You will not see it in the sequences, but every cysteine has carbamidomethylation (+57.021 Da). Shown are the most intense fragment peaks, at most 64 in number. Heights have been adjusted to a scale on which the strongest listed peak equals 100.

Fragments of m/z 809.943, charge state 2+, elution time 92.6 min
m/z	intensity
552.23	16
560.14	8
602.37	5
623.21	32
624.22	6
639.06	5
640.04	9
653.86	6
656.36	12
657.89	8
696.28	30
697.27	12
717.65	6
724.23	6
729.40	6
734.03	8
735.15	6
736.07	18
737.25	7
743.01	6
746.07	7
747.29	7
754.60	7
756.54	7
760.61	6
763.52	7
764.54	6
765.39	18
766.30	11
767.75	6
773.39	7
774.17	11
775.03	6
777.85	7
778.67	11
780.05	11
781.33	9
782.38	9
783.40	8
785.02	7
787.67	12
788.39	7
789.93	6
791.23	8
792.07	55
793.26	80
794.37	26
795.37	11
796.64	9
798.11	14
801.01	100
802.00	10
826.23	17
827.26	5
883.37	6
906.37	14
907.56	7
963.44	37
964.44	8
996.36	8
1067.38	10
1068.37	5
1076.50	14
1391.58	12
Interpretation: QVADELGIGIATLYR (confident, 99%)
PTMs: none
Bond coverage: 8 of 14
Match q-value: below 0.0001
Protein's organism: Escherichia coli
Observed mass: 1617.871 Da
Fragment ions:
552.23	16	y4
560.14	8	?
602.37	5	?
623.21	32	y5
624.22	6	y5 isotope
639.06	5	b6-NH3
640.04	9	?
653.86	6	?
656.36	12	?
657.89	8	?
696.28	30	y13++ or b7-NH3
697.27	12	?
717.65	6	?
724.23	6	?
729.40	6	?
734.03	8	?
735.15	6	?
736.07	18	?
737.25	7	?
743.01	6	?
746.07	7	?
747.29	7	?
754.60	7	?
756.54	7	?
760.61	6	?
763.52	7	?
764.54	6	?
765.39	18	?
766.30	11	?
767.75	6	?
773.39	7	?
774.17	11	?
775.03	6	?
777.85	7	?
778.67	11	?
780.05	11	?
781.33	9	?
782.38	9	?
783.40	8	?
785.02	7	?
787.67	12	?
788.39	7	?
789.93	6	?
791.23	8	?
792.07	55	?
793.26	80	y7
794.37	26	y7 isotope
795.37	11	?
796.64	9	?
798.11	14	?
801.01	100	p-H2O++
802.00	10	?
826.23	17	b8
827.26	5	b8 isotope
883.37	6	b9
906.37	14	y8
907.56	7	y8 isotope
963.44	37	y9
964.44	8	y9 isotope
996.36	8	b10
1067.38	10	b11
1068.37	5	b11 isotope
1076.50	14	y10
1391.58	12	y13

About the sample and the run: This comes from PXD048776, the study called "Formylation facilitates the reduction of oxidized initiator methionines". The sample was taken from Escherichia coli. Sample details: method: C18 nanoLC, Orbitrap Fusion Lumos, positive mode, DDA CID. The digesting enzyme was trypsin. The experiment used CID for fragmentation. Fragment m/z values are accurate only to about 0.5.